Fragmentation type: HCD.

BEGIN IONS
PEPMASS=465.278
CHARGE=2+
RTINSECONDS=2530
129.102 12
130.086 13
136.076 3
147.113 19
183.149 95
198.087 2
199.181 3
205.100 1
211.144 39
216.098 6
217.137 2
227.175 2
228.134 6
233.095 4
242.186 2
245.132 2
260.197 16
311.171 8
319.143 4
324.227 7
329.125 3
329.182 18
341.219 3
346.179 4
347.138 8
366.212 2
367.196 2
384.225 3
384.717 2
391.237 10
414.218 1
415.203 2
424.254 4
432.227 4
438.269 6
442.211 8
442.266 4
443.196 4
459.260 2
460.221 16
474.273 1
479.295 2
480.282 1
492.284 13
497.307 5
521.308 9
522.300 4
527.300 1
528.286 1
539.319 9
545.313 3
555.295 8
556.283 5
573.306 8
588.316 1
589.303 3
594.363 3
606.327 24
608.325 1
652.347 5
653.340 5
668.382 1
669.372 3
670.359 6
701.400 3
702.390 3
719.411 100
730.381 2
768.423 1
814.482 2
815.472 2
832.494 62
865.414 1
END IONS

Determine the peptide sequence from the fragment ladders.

The precursor is at m/z 465.278, its charge is 2+, and its neutral mass is 928.541 Da.

For the y series, read from the C-terminus and start from water plus a proton (19.018):
y1 147.113: +128.095 = K
y2 260.197: +113.084 = L/I
y3 391.237: +131.040 = M
y4 492.284: +101.047 = T
y5 606.327: +114.043 = N
y6 719.411: +113.084 = L/I
y7 832.494: +113.083 = L/I
From the end of the y ladder to the whole peptide (MH+): 97.05 = P

The b ions, taken from the N-terminus, build up from a proton (1.007):
b2 211.144: +210.137 = a gap (could be L/I + P, in either order)
b3 324.227: +113.083 = L/I
b4 438.269: +114.042 = N
b5 539.319: +101.050 = T
b6 670.359: +131.040 = M
Last b ion to MH+ minus water: 241.18 = a gap (could be K + L/I, in either order)

This spectrum was matched to PLLNTMIK, which has a computed mass of 928.542 Da. The steps do not tell L from I, so the letters chosen there are not shown by the ladders.

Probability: 0.99
Identified fragments:
ion	m/z
y1-H2O	129.102
y1-NH3	130.086
y1	147.113
a2	183.149
int NT-H2O	198.087
int LL-CO	199.181
int TM-CO	205.100
b2	211.144
int NT	216.098
int MI-CO	217.137
int LL	227.175
int LN	228.134
int TM	233.095
y2-H2O	242.186
int MI	245.132
y2	260.197
int LNT-H2O	311.171
b3	324.227
int NTM-H2O	329.125
int LNT	329.182
int LLN	341.219
int TMI	346.179
int NTM	347.138
y3	391.237
b4	438.269
int LLNT	442.266
int LNTM	460.221
y4-H2O	474.273
y4	492.284
b5-H2O	521.308
b5	539.319
y5-H2O	588.316
y5-NH3	589.303
y5	606.327
b6-H2O	652.347
b6	670.359
y6-H2O	701.400
y6-NH3	702.390
y6	719.411
y7-H2O	814.482
y7-NH3	815.472
y7	832.494